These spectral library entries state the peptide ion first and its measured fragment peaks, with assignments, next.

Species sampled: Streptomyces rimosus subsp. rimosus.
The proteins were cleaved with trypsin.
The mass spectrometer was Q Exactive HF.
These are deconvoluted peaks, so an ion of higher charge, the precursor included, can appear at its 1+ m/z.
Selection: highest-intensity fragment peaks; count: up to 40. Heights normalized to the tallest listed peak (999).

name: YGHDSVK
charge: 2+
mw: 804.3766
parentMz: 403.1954
peaks:
  70.066: 72
  72.082: 151  # imm(V)
  74.061: 183
  84.082: 320  # imm(K-NH3)
  86.097: 330
  101.072: 39
  110.072: 414  # imm(H)
  129.066: 64
  129.103: 380  # y1-H2O
  130.087: 350  # y1-NH3
  136.076: 999  # imm(Y)
  147.113: 372  # y1
  171.077: 105
  173.129: 84
  175.120: 224
  189.088: 116
  193.098: 49  # a2
  195.089: 82  # int. GH
  201.124: 54
  217.083: 150
  221.092: 38  # b2
  253.094: 109  # int. HD
  310.116: 66  # int. GHD
  333.215: 81  # y3
  358.153: 64  # b3
  397.148: 60  # int. GHDS
  421.184: 39
  448.242: 133  # y4
  473.180: 52  # b4
  475.264: 247
  478.206: 70
  496.215: 47
  542.199: 64  # b5-H2O
  560.212: 65  # b5
  585.302: 361  # y5
  588.349: 201
  604.310: 50
  631.288: 39
  642.323: 473  # y6
  703.378: 62
Chance of being right: 99%

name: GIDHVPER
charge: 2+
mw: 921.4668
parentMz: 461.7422
peaks:
  70.066: 447  # imm(P)
  72.082: 683  # imm(V)
  74.061: 84
  84.082: 138
  86.097: 896  # imm(L/I)
  102.055: 91  # imm(E)
  110.072: 570  # imm(H)
  112.088: 103  # imm(R-NH3)
  120.081: 369
  129.103: 384
  130.087: 140
  136.076: 184
  143.118: 765  # a2
  147.113: 590
  158.092: 107  # y1-NH3
  171.113: 185  # b2
  175.119: 637  # y1
  191.087: 167
  197.129: 166  # int. VP
  217.082: 690
  225.100: 134  # int. DH-CO
  228.172: 89
  237.135: 94  # int. HV
  246.182: 920
  253.094: 249  # int. DH
  297.168: 84
  314.136: 156
  346.228: 234
  352.163: 143  # int. DHV
  395.204: 174  # a4
  401.215: 999  # y3
  423.199: 159  # b4
  444.228: 102
  476.262: 202
  494.270: 111  # a5
  500.284: 521  # y4
  522.271: 88  # b5
  589.348: 86
  637.342: 560  # y5
  752.370: 553  # y6
Chance of being right: 98%